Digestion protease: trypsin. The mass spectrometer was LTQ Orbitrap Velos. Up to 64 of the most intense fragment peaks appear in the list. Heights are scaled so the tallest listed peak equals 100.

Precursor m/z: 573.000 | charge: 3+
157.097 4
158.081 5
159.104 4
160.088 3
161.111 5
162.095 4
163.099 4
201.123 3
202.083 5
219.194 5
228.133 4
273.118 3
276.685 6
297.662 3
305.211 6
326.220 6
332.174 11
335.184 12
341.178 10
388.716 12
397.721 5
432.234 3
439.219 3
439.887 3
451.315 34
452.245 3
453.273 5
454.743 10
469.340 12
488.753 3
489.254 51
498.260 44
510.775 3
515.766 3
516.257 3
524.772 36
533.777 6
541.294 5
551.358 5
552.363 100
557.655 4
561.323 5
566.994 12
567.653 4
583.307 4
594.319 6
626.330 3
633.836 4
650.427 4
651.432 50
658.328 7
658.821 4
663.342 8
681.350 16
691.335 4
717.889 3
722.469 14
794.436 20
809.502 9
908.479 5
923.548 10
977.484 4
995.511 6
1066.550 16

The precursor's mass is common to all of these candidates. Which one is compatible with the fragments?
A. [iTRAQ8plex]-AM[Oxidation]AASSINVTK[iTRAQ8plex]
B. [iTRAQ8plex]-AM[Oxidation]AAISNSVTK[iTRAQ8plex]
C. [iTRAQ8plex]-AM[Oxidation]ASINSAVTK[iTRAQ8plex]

Which one? C, [iTRAQ8plex]-AM[Oxidation]ASINSAVTK[iTRAQ8plex].

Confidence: secure
Peak assignments:
451.315	y1+
552.363	y2+
276.685	y2++
651.432	y3+
326.220	y3++
722.469	y4+
809.502	y5+
923.548	y6+
594.319	b3+
681.350	b4+
794.436	b5+
908.479	b6+
995.511	b7+
1066.550	b8+
453.273	y6-H2O++
663.342	b4-H2O+
566.994	precursor-H2O+++
201.123	int(SI)
202.083	int(NS)
228.133	int(IN)
273.118	int(NSA)
305.211	tag ion